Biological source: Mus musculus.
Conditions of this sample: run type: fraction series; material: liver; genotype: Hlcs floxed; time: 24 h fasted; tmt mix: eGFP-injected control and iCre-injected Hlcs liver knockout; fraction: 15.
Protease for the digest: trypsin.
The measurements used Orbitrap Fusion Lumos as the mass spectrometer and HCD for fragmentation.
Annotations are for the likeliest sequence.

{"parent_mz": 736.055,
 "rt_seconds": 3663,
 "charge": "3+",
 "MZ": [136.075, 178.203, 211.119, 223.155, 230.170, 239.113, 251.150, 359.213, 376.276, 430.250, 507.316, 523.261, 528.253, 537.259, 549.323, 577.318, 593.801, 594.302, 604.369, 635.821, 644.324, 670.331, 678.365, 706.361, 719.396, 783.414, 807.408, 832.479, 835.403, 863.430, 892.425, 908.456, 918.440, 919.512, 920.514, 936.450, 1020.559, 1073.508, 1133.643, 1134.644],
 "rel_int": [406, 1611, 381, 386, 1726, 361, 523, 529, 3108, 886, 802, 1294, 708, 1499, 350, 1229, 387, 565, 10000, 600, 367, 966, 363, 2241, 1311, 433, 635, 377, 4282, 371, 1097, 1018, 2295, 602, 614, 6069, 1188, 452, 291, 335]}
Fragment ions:
376.276	y1
507.316	y2
604.369	y3
719.396	y4
832.479	y5
919.512	y6
1020.559	y7
1133.643	y8
359.213	b1
430.250	b2
577.318	b3
706.361	b4
835.403	b5
936.450	b6
1073.508	b7
537.259	b7^2
593.801	b8^2
644.324	b9^2
918.440	b6-H2O
528.253	b7-H2O^2
549.323	a3
678.365	a4
807.408	a5
908.456	a6
211.119	internal TH-CO
223.155	internal HL-CO
239.113	internal TH
251.150	internal HL
230.170	cleaved tag
594.302	b8^2 M+1
920.514	y6 M+1
1134.644	y8 M+1
Candidates:
* [+229.1629]-EAFEETHLTSLDPMK[+229.1629] 0.99
Modifications: a TMT 6/10/11-plex tag on the N-terminus and a TMT 6/10/11-plex tag on K15
Molecular formula: C92[13C]8H158N20[15N]2O31S
Calculated monoisotopic mass: 2205.1393 Da
Explained intensity: 87%
Bond coverage: 14 of 14
Organism: Mus musculus